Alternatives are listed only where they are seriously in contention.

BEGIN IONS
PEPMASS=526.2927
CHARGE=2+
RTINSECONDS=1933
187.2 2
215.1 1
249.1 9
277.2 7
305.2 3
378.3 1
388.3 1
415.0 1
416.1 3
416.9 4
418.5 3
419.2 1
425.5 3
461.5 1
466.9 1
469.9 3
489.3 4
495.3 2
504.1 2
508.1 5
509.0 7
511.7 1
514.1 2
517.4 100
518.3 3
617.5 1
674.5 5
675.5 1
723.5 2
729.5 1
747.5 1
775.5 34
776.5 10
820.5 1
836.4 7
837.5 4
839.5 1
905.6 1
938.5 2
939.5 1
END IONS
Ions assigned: 517.4 = precursor-H2O++, 775.5 = y8, 776.5 = y8 isotope, 249.1 = a2, 277.2 = b2, 674.5 = y7, 489.3 = y5, 418.5 = y4, 469.9 = y9++, 305.2 = y3, 938.5 = y9, 939.5 = y9 isotope, 905.6 = b9, 675.5 = y7 isotope
Sequence: IYTNAALSAK (confident, 99%)
Modifications: none
Formula: C47H78N12O15
Precursor mass error: -0.1 ppm
Intensity explained: 76%
Bonds covered: 7 of 9
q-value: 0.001

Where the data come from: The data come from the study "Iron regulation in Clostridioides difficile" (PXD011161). organism=Clostridioides difficile 050-P50-2011. The study examines how Clostridioides difficile adapts to iron limitation and what role the ferric uptake regulator Fur plays, using transcriptomics, proteomics and metabolomics. Wild type and a fur mutant were grown in minimal medium with low (0.2 µM) or high (15 µM) iron and harvested in exponential phase. The proteins underwent trypsin digestion. How were the spectra acquired? On LTQ Orbitrap Elite, using CID. Fragment m/z values are accurate only to about 0.5.